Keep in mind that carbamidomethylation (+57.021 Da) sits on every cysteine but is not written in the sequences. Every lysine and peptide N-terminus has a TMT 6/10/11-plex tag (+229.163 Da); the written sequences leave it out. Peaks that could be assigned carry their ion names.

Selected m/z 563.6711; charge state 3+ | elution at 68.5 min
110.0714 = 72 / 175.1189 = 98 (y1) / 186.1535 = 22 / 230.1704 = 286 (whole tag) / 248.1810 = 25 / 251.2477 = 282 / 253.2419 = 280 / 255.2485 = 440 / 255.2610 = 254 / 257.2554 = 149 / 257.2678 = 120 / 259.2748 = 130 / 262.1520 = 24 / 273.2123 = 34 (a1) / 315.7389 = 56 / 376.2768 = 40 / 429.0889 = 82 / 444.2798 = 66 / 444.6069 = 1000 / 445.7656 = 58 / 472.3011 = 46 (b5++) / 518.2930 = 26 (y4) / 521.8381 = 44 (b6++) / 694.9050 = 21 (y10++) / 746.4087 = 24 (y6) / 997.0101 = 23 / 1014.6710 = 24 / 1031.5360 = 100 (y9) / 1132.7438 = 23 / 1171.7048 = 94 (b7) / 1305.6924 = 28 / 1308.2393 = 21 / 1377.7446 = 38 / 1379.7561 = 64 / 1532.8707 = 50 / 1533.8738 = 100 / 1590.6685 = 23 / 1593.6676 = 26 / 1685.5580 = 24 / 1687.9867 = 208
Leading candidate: AKPSTVETLER - 0.90
Modified residues: only the fixed ones | Chemical formula: C68[13C]8H131N17[15N]2O23 | Bond coverage: 6 of 10 | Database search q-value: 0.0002 | Organism: Cyprinodon variegatus | Neutral mass: 1687.991 Da | Order not shown by the fragments: P3-T5, T8-E10

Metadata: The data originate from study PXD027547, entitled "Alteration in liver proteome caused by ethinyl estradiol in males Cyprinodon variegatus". organism=Cyprinodon variegatus. Conditions of this sample: run type: fraction series; material: liver; sex: male; TMT mix: 5 ethinyl estradiol 100 ng/L pools and 5 solvent control (DMSO) pools; time: 7 days exposure. The sample was digested using trypsin. Measured on LTQ Orbitrap Elite.